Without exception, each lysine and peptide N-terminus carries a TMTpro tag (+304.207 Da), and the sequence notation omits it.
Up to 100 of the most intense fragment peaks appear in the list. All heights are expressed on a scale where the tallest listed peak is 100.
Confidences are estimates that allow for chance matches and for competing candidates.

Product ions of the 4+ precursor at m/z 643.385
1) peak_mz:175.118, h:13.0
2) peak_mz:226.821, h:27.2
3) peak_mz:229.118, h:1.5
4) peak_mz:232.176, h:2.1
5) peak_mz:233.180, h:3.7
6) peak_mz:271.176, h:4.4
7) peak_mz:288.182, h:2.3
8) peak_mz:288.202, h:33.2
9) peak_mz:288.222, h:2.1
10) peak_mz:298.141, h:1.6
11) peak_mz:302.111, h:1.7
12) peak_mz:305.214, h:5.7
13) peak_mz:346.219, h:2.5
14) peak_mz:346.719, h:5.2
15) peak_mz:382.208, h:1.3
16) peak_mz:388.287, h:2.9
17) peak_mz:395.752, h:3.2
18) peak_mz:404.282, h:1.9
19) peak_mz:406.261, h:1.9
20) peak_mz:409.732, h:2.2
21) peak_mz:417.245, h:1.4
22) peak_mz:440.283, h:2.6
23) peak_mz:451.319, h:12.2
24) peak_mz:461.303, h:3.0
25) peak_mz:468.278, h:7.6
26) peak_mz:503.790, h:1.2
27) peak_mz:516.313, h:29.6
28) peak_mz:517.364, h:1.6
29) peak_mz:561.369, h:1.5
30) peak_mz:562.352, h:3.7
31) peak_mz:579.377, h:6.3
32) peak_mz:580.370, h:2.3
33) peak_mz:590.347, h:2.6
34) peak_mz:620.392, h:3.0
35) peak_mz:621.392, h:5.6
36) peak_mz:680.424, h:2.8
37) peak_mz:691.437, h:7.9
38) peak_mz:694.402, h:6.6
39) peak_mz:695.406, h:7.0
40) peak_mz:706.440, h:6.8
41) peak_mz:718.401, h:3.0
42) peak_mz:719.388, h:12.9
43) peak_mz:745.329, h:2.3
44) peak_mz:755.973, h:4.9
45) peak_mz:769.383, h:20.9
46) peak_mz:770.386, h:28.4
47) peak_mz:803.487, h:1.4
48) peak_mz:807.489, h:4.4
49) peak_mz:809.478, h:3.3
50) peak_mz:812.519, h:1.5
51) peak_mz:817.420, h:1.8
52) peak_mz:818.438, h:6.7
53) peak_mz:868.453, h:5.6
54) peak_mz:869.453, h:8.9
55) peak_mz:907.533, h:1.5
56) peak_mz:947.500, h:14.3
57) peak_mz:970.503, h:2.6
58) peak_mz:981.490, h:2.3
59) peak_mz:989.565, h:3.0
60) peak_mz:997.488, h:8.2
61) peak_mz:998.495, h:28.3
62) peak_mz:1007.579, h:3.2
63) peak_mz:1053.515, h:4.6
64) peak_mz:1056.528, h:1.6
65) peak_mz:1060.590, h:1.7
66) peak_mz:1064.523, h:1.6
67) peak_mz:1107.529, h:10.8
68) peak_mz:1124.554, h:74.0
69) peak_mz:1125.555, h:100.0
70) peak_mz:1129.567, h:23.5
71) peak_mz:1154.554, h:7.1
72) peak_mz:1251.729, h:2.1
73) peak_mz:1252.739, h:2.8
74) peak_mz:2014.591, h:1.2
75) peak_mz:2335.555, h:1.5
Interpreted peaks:
| m/z | ion |
|---|---|
| 947.50 | b6 |
| 719.39 | b4 |
| 451.32 | y1 |
| 706.44 | y7 2+ |
| 579.38 | y2 |
| 305.21 | tag ion |
| 621.39 | y5 2+ |
| 755.97 | y8 2+ |
| 562.35 | a3 |
| 461.30 | b2 |
| 680.42 | y3 |
| 590.35 | b3 |
| 404.28 | b1 |
| 1060.59 | b7 |
| 561.37 | y2-H2O |
| 812.52 | y9 2+ |
Possible sequences: {"VGEEVEIVGIKETQK": "very likely"}
Molecular formula: C96[13C]21H199N21[15N]6O35; Theoretical neutral mass: 2569.5149 Da; Bonds covered: 11 of 14; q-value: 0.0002
Looks chimeric with: YWDVELR (2+, m/z 642.85): y1 175.12, y2 288.20, y3 417.25, y4 516.31, b3 769.38, y6 817.42, b4 868.45, b5 997.49

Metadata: Digestion was done with trypsin. Spectra from Orbitrap Fusion Lumos.